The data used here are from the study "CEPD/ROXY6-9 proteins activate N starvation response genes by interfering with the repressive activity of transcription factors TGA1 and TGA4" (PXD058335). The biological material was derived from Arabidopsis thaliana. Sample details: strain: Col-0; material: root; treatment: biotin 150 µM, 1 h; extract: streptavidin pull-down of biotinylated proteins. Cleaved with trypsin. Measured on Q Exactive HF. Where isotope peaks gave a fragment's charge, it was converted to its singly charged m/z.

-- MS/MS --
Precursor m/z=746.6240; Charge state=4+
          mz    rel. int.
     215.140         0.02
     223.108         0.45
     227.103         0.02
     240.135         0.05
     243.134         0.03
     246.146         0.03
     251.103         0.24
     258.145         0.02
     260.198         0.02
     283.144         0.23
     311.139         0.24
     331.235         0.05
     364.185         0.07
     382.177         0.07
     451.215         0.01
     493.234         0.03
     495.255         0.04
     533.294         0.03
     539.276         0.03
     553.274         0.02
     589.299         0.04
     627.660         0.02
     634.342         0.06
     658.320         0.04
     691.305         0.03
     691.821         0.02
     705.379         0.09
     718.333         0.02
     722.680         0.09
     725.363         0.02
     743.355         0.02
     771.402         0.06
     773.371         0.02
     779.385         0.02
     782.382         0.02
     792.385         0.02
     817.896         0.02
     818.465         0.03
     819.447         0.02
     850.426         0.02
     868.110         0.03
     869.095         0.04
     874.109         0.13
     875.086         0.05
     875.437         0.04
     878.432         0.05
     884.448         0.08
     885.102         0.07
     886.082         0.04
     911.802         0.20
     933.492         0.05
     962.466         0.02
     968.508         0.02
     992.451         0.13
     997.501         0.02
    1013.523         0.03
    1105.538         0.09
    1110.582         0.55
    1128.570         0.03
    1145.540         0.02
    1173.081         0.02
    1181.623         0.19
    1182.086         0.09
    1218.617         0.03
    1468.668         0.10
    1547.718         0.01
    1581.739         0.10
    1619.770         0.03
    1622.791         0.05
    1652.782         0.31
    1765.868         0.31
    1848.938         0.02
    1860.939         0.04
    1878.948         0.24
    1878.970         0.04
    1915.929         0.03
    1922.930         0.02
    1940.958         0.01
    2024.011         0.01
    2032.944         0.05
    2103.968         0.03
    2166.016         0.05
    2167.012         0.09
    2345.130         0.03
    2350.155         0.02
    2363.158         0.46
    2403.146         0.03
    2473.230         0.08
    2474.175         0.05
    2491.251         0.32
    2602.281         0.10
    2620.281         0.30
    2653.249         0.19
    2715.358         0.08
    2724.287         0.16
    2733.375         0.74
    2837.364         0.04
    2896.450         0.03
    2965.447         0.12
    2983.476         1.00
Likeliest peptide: no peptide assigned
Measured neutral mass: 2982.467 Da